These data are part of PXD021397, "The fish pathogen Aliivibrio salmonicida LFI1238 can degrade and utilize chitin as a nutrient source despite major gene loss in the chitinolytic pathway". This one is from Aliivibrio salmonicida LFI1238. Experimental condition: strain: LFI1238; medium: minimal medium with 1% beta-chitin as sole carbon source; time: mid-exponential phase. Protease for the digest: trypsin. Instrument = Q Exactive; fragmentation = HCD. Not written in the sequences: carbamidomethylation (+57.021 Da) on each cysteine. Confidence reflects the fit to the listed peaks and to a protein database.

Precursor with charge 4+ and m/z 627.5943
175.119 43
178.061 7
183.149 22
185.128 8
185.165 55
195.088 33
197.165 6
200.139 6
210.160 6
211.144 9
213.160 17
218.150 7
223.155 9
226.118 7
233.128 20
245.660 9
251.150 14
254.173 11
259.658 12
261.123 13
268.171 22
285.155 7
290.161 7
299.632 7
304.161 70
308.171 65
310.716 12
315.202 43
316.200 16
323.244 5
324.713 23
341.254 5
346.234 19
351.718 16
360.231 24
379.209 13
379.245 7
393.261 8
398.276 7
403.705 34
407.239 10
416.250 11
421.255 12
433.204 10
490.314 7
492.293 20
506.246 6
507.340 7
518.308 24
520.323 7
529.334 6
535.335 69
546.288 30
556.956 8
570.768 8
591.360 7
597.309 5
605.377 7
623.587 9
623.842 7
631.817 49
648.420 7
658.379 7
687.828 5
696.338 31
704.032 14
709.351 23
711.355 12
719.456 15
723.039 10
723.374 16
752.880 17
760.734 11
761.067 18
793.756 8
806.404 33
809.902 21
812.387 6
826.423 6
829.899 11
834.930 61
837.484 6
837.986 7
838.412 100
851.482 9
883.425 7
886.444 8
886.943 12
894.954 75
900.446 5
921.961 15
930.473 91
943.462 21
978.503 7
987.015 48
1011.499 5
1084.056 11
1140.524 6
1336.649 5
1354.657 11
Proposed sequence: KVIGHLALGNLEYRHPYLEER (firm)
Chemical formula: C114H179N33O31
Calculated mass: 2506.3445 Da
Explained intensity: 72%
Backbone bonds with an ion: 19 of 20
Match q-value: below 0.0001
Source protein: ATP synthase gamma chain (atpG, B6EHG5)
Location: 51-71
Precursor neutral mass: 2506.348 Da
Residues whose order the peaks leave open: Y13-R14
Peak labels:
  838.412 y13++
  930.473 y15++
  894.954 y14++
  304.161 y2
  535.335 b5
  308.171 internal-IGH
  631.817 y9++
  987.015 y16++
  175.119 y1
  403.705 y6++
  195.088 internal-GH
  806.404 y6
  696.338 y10++
  546.288 y4
  360.231 b7++
  518.308 b5-NH3
  324.713 b6++
  709.351 y5
  268.171 b5++
  943.462 y7
  809.902 y12++
  233.128 internal-PY-CO
  761.067 y19+++ 13C
  752.880 y11++
  723.374 y18+++ 13C
  316.200 b6-NH3++
  351.718 b7-NH3++
  921.961 y15-NH3++
  719.456 b7
  704.032 y17+++
  251.150 internal-HL
  261.123 internal-PY
  379.209 internal-GHLA
  421.255 internal-IGHL
  886.943 y14-NH3++ 13C
  259.658 b5-NH3++
  760.734 y19+++
  1084.056 y18++
  829.899 y13-NH3++
  433.204 y3
  723.039 y18+++
  407.239 internal-VIGH
  211.144 b2-NH3
  223.155 internal-HL-CO
  851.482 b15++
  793.756 y20+++
  886.444 y14-NH3++
  185.128 internal-LA
  398.276 b4
  648.420 b6
  507.340 a5
  285.155 internal-LGN
  978.503 y16-NH3++
  210.160 b2-H2O
  341.254 b3
  687.828 y10-NH3++
  323.244 b3-H2O
Apparently also in the isolation window: VIPNDRDITAQELTPAK, charge 3, m/z 627.67; its peaks: b2 213.160, y2 218.150, y3 315.202, y4 416.250, y5 529.334, y6 658.379